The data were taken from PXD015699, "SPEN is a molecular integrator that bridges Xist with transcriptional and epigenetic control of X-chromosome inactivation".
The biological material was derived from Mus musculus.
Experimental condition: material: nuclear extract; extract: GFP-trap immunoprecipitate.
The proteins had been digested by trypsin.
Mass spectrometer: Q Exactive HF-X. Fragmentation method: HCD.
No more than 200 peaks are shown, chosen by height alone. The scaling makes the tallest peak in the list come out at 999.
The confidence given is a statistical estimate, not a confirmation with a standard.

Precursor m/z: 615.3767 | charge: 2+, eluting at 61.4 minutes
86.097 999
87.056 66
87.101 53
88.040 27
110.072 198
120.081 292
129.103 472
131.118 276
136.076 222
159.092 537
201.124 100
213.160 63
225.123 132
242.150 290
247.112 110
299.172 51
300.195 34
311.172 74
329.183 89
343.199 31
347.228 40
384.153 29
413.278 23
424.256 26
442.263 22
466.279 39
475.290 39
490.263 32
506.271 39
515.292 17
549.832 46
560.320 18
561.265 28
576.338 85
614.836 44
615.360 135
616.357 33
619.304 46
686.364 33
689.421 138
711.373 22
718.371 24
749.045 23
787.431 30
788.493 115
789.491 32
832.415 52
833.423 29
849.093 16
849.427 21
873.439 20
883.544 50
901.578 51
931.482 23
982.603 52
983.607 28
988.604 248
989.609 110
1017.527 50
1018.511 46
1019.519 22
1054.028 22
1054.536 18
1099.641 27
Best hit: LQSLVLTQLSK 0.99
Modifications: none
Calculated monoisotopic mass: 1228.7391 Da
Error: -0.2 ppm
From protein: Ankyrin repeat domain 12 (Ankrd12, G5E893)
What each peak is:
  86.097 immonium L/I
  87.101 immonium L/I M+1
  129.103 y(1)-H2O+
  201.124 int SL
  213.160 int LV
  225.123 b(2)-NH3+
  242.150 b(2)+
  300.195 int SLV
  311.172 b(3)-H2O+
  329.183 b(3)+
  343.199 int LTQ
  347.228 y(3)+
  413.278 int SLVL
  424.256 b(4)-H2O+
  442.263 b(4)+
  475.290 y(4)+
  549.832 y(10)-H2O++
  576.338 y(5)+
  689.421 y(6)+
  788.493 y(7)+
  789.491 y(7)+ M+1
  883.544 b(8)+
  901.578 y(8)+
  988.604 y(9)+
  989.609 y(9)+ M+1
  1099.641 y(10)-NH3+